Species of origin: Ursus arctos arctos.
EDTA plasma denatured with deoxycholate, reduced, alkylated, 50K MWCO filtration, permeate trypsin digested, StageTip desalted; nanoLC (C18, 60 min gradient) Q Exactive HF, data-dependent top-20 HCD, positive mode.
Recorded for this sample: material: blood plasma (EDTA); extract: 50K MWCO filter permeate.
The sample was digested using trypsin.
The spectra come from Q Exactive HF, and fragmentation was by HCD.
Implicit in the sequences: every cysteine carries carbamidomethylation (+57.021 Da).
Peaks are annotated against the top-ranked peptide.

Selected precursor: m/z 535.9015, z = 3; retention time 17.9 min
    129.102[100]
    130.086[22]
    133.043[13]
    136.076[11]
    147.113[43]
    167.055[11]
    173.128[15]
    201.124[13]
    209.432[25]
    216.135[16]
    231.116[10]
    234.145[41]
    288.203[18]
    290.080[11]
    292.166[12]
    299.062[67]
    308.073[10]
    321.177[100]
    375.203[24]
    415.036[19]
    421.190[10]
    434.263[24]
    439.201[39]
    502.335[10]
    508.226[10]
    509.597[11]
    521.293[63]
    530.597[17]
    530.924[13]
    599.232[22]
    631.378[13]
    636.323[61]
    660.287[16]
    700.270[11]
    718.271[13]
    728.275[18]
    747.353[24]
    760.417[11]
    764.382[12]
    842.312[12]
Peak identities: 147.11 y(1)+; 234.15 y(2)+; 321.18 y(3)+; 434.26 y(4)+; 521.29 y(5)+; 636.32 y(6)+; 764.38 y(7)+; 292.17 b(2)+; 439.20 b(3)+; 599.23 b(4)+; 728.28 b(5)+; 842.31 b(6)+; 129.10 y(1)-H2O+; 130.09 y(1)-NH3+; 216.14 y(2)-H2O+; 747.35 y(7)-NH3+; 375.20 b(3)-CH4SO+; 421.19 b(3)-H2O+; 173.13 internal SI-CO; 201.12 internal SI; 290.08 internal CE; 308.07 internal M[Oxidation]C; 133.04 immonium C(cam); 136.08 immonium Y
Sequence: KYM[Oxidation]CENQDSISSK 99%
Calculated mass: 1604.6811 Da | Bonds covered: 11 of 12 | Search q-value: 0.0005 | Precursor neutral mass: 1604.683 Da